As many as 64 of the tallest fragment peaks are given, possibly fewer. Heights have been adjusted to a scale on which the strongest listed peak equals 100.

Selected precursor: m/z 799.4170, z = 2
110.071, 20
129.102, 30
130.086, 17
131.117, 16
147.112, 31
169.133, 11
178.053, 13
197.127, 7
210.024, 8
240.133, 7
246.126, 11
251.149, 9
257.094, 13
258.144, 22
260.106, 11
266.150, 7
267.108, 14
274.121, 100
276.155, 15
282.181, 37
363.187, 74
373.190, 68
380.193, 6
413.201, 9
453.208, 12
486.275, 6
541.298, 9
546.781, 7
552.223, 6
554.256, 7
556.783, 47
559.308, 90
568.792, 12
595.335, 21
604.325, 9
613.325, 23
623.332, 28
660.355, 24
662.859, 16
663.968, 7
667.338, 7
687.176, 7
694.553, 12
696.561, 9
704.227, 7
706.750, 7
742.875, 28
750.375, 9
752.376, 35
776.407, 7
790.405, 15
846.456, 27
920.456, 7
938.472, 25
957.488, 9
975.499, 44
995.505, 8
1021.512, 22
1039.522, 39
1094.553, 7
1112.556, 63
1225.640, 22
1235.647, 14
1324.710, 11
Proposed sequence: LC(+57.02)VLHEK(+58.01)TPVSEK
ID confidence: leaning, 75%
Close rivals: none
Observed mass: 1596.819 Da
Annotation:
110.071, 20 [immonium H]
129.102, 30 [y1-H2O]
130.086, 17 [y1-NH3]
131.117, 16 [unknown]
147.112, 31 [y1]
169.133, 11 [internal PV-CO]
178.053, 13 [unknown]
197.127, 7 [internal PV]
210.024, 8 [unknown]
240.133, 7 [unknown]
246.126, 11 [a2]
251.149, 9 [internal LH]
257.094, 13 [unknown]
258.144, 22 [y2-H2O]
260.106, 11 [internal C(+57.02)V]
266.150, 7 [unknown]
267.108, 14 [internal HE]
274.121, 100 [b2]
276.155, 15 [y2]
282.181, 37 [unknown]
363.187, 74 [y3]
373.190, 68 [b3]
380.193, 6 [internal LHE]
413.201, 9 [internal PVSE]
453.208, 12 [internal HEK(+58.01)]
486.275, 6 [b4]
541.298, 9 [y5-H2O]
546.781, 7 [unknown]
552.223, 6 [unknown]
554.256, 7 [internal HEK(+58.01)T]
556.783, 47 [y9++]
559.308, 90 [y5]
568.792, 12 [b9++]
595.335, 21 [a5]
604.325, 9 [y10-H2O++]
613.325, 23 [y10++]
623.332, 28 [b5]
660.355, 24 [y6]
662.859, 16 [y11++]
663.968, 7 [unknown]
667.338, 7 [unknown]
687.176, 7 [unknown]
694.553, 12 [unknown]
696.561, 9 [unknown]
704.227, 7 [unknown]
706.750, 7 [unknown]
742.875, 28 [y12++]
750.375, 9 [unknown]
752.376, 35 [b6]
776.407, 7 [unknown]
790.405, 15 [precursor-H2O++]
846.456, 27 [y7]
920.456, 7 [unknown]
938.472, 25 [b7]
957.488, 9 [y8-H2O]
975.499, 44 [y8]
995.505, 8 [unknown]
1021.512, 22 [b8-H2O]
1039.522, 39 [b8]
1094.553, 7 [y9-H2O]
1112.556, 63 [y9]
1225.640, 22 [y10]
1235.647, 14 [b10]
1324.710, 11 [y11]

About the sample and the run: In terms of species, the sample is from Mus musculus. Experimental condition: material: keratinocytes; genotype: Cre-inducible TurboID-MAP3K1 transgenic. Protease used: trypsin. The spectra come from Orbitrap Eclipse, and fragmentation was by HCD.